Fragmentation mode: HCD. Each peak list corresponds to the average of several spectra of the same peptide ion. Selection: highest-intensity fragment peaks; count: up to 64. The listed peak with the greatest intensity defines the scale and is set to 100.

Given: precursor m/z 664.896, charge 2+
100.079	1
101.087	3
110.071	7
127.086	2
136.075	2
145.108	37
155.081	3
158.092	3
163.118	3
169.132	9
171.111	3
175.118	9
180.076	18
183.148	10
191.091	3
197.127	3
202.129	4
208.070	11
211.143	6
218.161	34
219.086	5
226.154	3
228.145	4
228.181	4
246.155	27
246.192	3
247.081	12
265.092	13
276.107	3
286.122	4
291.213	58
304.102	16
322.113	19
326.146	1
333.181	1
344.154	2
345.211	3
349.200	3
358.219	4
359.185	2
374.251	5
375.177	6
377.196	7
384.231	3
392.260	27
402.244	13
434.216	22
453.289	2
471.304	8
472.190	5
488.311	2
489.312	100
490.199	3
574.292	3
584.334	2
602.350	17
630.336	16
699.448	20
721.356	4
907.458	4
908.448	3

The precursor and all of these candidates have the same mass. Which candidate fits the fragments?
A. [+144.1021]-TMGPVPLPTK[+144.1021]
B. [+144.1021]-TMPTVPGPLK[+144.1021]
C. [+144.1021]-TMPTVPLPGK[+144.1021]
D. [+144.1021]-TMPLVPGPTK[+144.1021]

(A)
The matched b and y ions number 8 for A, 3 for B, 3 for C and 5 for D.

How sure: secure
Assigned peaks: y3 (489.312); y1 (291.213); intact tag (145.108); a1 (218.161); b1 (246.155); y2 (392.260); b3 (434.216); y5 (699.448); a5 (602.350); b5 (630.336); internal PL-CO (183.148); internal PV-CO (169.132); y3-H2O (471.304); b2 (377.196); internal PL (211.143); y2-H2O (374.251); internal MGP (286.122); a2 (349.200); internal GP (155.081); internal PV (197.127); internal GP-CO (127.086); b2-H2O (359.185)